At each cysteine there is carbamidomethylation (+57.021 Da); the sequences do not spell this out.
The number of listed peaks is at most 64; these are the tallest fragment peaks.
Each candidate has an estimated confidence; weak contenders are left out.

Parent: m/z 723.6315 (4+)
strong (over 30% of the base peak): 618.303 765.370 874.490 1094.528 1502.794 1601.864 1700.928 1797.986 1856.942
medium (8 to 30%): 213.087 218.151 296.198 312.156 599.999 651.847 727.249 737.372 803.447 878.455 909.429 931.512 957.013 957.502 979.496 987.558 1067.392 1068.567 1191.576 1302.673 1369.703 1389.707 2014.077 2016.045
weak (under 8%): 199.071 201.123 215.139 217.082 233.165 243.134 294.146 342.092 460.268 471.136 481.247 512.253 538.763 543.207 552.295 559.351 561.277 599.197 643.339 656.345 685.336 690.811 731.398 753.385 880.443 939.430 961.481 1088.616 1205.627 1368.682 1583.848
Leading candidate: RFEQGFITDPVVLSPHHTVGDVLEAK
Probability correct: 0.99
Mods: none
Formula: C131H203N35O39
Matched intensity: 75%
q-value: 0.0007
From protein: Inosine-5'-monophosphate dehydrogenase 1b (impdh1b, Q5RGV1)
Residues: 109-134
Organism: Danio rerio
Residues the ladder does not order: R1-Q4, T18-V19, G20-D21, L23-E24, A25-K26
Peak assignments:
- 218.151: y2+
- 460.268: y4+
- 559.351: y5+
- 731.398: y7+
- 931.512: y9+
- 1068.567: y10+
- 1205.627: y11+
- 1302.673: y12+
- 651.847: y12++
- 1601.864: y15+
- 1700.928: y16+
- 1797.986: y17+
- 599.999: y17+++
- 957.013: y18++
- 2014.077: y19+
- 561.277: b4+
- 618.303: b5+
- 765.370: b6+
- 878.455: b7+
- 979.496: b8+
- 1094.528: b9+
- 1191.576: b10+
- 1389.707: b12+
- 1502.794: b13+
- 201.123: y2-NH3+
- 643.339: y12-NH3++
- 1583.848: y15-H2O+
- 961.481: b8-H2O+
- 481.247: b8-H2O++
- 538.763: b9-H2O++
- 737.372: a6+
- 199.071: internal-TD-H2O
- 213.087: internal-DP
- 215.139: internal-IT
- 217.082: internal-TD
- 243.134: internal-LE
- 296.198: internal-PVV
- 312.156: internal-DPV

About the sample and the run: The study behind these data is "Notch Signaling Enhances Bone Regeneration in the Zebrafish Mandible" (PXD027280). The sample analysed here came from Danio rerio. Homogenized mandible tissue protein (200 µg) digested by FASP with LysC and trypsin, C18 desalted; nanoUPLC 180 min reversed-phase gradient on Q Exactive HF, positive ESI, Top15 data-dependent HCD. Conditions of this sample: material: regenerating mandible tissue. Digestion: trypsin. Acquired on Q Exactive HF. Peaks come from MaxQuant's processed lists, in which most multiply charged fragments are given as 1+.